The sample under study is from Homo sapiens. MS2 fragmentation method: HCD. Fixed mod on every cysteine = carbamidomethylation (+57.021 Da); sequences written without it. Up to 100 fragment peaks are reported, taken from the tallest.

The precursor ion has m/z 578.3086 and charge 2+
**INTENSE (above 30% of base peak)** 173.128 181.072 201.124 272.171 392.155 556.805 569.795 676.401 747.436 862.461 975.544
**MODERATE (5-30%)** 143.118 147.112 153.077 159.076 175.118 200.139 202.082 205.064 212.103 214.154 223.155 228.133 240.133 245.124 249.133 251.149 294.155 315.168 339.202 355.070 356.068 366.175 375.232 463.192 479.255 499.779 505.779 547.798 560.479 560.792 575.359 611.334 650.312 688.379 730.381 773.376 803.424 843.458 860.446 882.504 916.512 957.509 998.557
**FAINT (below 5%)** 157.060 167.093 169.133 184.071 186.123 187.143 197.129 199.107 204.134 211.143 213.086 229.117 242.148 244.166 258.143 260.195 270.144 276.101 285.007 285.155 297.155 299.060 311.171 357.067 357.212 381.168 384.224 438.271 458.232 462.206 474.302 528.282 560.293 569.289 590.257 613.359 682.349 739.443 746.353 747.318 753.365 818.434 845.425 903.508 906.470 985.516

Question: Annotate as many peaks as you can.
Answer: y1 +R (175.118); y3 +LS (375.232); y4 +V (474.302); y6 +TT (676.401); y7 +A (747.436); y8 +D (862.461); y9 +L (975.544); b1 +(carb)-H (181.072); b2 +L (294.155); y2-NH3 (245.124); b4-H2O (462.206); a1 (153.077); precursor-NH3^2 (569.795)

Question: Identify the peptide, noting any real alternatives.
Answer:
  (carb)-HLDATTVLSR	confident

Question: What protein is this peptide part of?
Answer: ATP synthase F(1) complex subunit beta, mitochondrial (ATP5F1B, P06576), residues 378 to 387.

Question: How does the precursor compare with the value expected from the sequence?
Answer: The deviation from the calculated m/z of 578.3095 is -1.5 ppm.

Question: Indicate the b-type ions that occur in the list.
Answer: b1 and b2.

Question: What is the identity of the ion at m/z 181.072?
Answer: That peak, m/z 181.072, is b1: the first residue (H), charge 1+.